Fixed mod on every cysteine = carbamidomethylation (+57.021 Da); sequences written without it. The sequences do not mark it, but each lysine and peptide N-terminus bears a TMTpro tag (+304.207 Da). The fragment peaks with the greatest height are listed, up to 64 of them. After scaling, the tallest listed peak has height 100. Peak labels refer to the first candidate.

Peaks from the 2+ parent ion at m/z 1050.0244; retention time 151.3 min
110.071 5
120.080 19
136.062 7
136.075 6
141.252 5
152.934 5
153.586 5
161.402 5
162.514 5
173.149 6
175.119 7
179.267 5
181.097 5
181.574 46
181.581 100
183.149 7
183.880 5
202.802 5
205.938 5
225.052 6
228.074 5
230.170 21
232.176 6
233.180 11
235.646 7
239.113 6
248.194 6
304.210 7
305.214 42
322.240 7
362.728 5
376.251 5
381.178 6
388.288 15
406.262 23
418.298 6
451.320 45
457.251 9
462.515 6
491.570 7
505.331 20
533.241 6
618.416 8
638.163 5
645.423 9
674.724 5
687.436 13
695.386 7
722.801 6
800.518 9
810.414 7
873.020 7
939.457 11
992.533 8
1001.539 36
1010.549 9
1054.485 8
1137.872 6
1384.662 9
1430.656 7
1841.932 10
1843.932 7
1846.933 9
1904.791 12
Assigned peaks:
- immonium F, 120.080
- tag ion, 305.214
- b1, 406.262
- y1, 451.320
- b2, 505.331
- b3, 618.416
- b4-H3PO4, 687.436
- y3, 695.386
- b5-H3PO4, 800.518
- y4, 810.414
- y5, 939.457
- y6, 1054.485
Putative peptide: TVLS[Phospho]LFDEDEDK
Estimated confidence: 99%
Modifications: phosphorylation on S4
Elemental formula: C77[13C]14H146N15[15N]4O34P
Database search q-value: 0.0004
Source protein: WASH complex subunit 2 (Washc2, Q6PGL7)
Observed mass: 2098.034 Da
Order not shown by the fragments: S4-F6, E10-D11

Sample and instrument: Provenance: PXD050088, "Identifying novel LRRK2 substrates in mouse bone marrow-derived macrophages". The sample was taken from Mus musculus. The study asks how the Parkinson's disease-linked LRRK2 G2019S variant, and a kinase-dead D1994A mutant, change LRRK2 substrate phosphorylation in mouse bone marrow-derived macrophages after lysosomal damage. Wild-type and mutant macrophages, untreated or treated with LLOMe, were compared by TMTpro 16-plex proteomics and phosphoproteomics with four replicates per condition. The sample: material: bone marrow-derived macrophages. Enzyme: trypsin. Data were collected with HCD fragmentation on Orbitrap Eclipse.